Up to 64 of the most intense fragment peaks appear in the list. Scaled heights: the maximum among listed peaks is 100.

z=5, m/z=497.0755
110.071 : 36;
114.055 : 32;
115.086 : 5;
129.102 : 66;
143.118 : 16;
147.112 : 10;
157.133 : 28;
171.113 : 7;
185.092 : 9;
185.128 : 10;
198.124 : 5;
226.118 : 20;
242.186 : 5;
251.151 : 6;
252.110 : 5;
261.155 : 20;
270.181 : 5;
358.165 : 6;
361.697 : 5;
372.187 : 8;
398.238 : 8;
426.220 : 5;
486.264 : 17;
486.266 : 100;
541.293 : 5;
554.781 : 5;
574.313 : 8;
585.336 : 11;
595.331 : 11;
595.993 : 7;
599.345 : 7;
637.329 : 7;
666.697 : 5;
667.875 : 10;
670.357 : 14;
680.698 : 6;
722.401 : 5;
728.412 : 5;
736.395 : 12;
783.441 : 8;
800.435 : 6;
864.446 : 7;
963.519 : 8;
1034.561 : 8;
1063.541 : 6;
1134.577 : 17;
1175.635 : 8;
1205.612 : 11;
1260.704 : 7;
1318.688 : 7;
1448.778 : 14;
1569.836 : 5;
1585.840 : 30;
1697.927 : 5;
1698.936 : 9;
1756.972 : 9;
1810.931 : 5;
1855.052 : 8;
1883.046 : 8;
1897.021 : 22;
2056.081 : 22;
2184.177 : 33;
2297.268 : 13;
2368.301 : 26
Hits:
- (carb)-AALKDQLIHNLLKEEHVPQNK 75%
- AALK(carb)DQLIHNLLKEEHVPQNK 10%
These differ only in where the modification sits.
Precursor neutral mass: 2480.341 Da
Ions assigned (best match):
  147.112 y1
  261.155 y2
  486.266 y4
  585.336 y5
  722.401 y6
  361.697 y6++
  426.220 y7++
  554.781 y9++
  667.875 y11++
  1448.778 y12
  1585.840 y13
  1698.936 y14
  728.412 y18+++
  670.357 b6
  783.441 b7
  574.313 b10++
  1260.704 b11
  1897.021 b16
  129.102 y1-H2O
  372.187 y3-NH3
  1175.635 y20-NH3++
  110.071 immonium H

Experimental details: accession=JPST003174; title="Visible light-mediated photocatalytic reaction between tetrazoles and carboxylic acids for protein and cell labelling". Proteins were cut into peptides with trypsin. The method of fragmentation was HCD.